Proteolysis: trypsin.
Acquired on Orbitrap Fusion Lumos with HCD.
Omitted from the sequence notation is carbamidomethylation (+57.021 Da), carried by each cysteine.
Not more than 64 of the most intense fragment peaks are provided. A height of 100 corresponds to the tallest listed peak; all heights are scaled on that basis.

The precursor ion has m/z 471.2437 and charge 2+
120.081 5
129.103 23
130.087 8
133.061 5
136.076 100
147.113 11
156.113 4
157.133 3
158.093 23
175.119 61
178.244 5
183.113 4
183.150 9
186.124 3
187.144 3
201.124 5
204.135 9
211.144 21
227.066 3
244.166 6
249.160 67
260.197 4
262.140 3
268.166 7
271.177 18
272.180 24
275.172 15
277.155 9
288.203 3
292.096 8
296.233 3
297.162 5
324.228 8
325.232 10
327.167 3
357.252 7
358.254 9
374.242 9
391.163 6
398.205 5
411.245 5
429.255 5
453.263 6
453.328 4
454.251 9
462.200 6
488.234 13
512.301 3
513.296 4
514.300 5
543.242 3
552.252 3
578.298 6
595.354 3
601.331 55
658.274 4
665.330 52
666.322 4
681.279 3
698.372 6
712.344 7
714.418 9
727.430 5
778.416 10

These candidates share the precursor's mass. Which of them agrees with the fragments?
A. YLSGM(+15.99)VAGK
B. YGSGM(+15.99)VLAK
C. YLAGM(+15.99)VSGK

Select A (YLSGM(+15.99)VAGK).

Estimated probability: 99%
Fragment ions: 129.103 y1-H2O; 130.087 y1-NH3; 136.076 immonium Y; 147.113 y1; 186.124 y2-H2O; 204.135 y2; 249.160 a2; 275.172 y3; 277.155 b2; 292.096 int SGM(+15.99); 374.242 y4; 391.163 int SGM(+15.99)V; 514.300 y6-CH4SO; 578.298 y6; 601.331 y7-CH4SO; 665.330 y7; 714.418 y8-CH4SO; 778.416 y8